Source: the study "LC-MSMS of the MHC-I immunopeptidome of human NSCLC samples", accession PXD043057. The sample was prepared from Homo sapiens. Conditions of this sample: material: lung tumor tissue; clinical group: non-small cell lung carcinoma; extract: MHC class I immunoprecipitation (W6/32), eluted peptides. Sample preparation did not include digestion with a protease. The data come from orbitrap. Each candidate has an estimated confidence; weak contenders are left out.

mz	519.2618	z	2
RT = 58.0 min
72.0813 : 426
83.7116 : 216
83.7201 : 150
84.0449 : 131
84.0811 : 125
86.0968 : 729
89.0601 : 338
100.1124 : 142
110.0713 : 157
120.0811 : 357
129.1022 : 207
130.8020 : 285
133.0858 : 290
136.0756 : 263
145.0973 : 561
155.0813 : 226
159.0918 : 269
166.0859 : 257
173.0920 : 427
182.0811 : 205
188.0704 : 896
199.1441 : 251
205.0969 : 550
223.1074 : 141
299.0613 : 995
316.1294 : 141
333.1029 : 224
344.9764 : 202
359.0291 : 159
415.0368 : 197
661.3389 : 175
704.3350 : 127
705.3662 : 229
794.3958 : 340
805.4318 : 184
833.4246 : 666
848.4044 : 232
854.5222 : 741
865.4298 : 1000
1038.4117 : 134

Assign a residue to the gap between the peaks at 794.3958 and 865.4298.
A gap of 71.0340 fits alanine (A), residue mass 71.0371.

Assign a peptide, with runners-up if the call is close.
ATAGRFTQW
Chance of being right: 99%
Alternatives: none

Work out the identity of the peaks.
mz,ion
205.10,y1
794.40,y6
865.43,y7
173.09,b2
705.37,b7
833.42,b8
316.13,y2-17
848.40,y7-17
155.08,b2-18
145.10,a2
805.43,a8
84.04,Q-17 immonium
120.08,F immonium
159.09,W immonium